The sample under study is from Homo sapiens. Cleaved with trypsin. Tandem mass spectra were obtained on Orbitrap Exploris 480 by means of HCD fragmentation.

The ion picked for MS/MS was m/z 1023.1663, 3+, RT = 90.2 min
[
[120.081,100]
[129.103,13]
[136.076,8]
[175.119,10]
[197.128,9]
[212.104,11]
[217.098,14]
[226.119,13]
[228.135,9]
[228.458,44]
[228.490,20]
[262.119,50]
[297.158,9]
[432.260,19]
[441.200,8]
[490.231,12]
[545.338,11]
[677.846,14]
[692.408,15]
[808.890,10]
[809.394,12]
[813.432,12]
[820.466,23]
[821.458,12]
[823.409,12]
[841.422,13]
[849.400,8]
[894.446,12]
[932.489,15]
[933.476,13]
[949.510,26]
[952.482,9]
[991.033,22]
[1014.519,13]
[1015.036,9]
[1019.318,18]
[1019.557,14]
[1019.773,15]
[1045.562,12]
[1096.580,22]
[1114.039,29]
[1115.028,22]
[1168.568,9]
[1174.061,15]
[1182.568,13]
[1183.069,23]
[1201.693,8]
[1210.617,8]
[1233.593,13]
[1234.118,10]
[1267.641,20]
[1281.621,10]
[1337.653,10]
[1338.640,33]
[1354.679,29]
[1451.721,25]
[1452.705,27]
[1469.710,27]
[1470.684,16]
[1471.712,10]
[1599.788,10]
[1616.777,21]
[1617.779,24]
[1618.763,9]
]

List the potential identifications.
FNLDLTHPVEDGIFDSGNFEQFLREK
Estimated confidence: very strong

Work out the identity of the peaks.
432.260 is y3, 545.338 is y4, 692.408 is y5, 820.466 is y6, 949.510 is y7, 1096.580 is y8, 1210.617 is y9, 1267.641 is y10, 1354.679 is y11, 677.846 is y11(2+), 1469.710 is y12, 1616.777 is y13, 808.890 is y13(2+), 1114.039 is y19(2+), 1182.568 is y20(2+), 262.119 is b2, 490.231 is b4, 841.422 is b7, 1281.621 is b11, 1338.640 is b12, 1451.721 is b13, 129.103 is y1-H2O, 932.489 is y7-NH3, 1337.653 is y11-NH3, 1174.061 is y20-NH3(2+), 823.409 is b7-H2O, 1452.705 is b25-NH3(2+), 813.432 is a7, 197.128 is PV internal, 228.135 is NL internal, 441.200 is PVED internal, 120.081 is immonium F, 809.394 is y13(2+) M+1, 1183.069 is y20(2+) M+1, 1617.779 is y13 M+1

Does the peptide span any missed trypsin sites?
Yes, 1: after R24.

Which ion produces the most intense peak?
m/z 120.081 is assigned as immonium F, that is, the immonium ion of phenylalanine.